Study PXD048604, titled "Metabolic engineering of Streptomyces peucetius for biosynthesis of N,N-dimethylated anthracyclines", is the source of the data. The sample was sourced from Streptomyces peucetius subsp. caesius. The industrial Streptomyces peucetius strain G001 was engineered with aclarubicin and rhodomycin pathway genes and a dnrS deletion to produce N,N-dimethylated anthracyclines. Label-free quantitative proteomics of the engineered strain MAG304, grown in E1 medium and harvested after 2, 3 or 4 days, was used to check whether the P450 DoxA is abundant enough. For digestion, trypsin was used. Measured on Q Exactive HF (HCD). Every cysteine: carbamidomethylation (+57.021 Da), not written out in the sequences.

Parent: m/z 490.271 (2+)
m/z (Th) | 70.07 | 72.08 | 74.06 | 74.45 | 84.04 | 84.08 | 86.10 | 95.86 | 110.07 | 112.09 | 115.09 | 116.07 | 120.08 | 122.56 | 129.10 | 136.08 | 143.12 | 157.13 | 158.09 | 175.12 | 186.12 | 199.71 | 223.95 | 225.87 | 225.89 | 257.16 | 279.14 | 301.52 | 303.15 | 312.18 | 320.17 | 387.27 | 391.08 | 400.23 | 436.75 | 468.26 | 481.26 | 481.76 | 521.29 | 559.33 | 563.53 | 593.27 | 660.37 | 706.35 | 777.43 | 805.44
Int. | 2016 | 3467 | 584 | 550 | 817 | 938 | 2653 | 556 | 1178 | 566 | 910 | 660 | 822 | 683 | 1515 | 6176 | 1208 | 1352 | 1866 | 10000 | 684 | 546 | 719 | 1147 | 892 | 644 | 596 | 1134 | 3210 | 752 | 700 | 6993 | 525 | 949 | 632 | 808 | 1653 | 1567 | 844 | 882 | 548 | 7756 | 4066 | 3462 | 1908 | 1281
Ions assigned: 175.12 = y1, 387.27 = y3, 559.33 = y5, 660.37 = y6, 320.17 = b2, 593.27 = b5, 706.35 = b6, 158.09 = y1-NH3, 257.16 = y2-NH3, 400.23 = y7-NH3^2+, 303.15 = b2-NH3, 481.26 = p-H2O^2+, 481.76 = p-NH3^2+, 72.08 = V immonium, 74.06 = T immonium, 86.10 = L/I immonium, 112.09 = R-NH3 immonium, 136.08 = Y immonium
Possible peptides:
1) YRTGDLVR	almost certain
Mods: none
Theoretical neutral mass: 978.5247 Da
Cleavages seen: 5 of 7
Protein match: Non-ribosomal peptide synthetase (C4TEH4)
Residues: 214-221
Stretches of unproven order: Y1-R2, G4-D5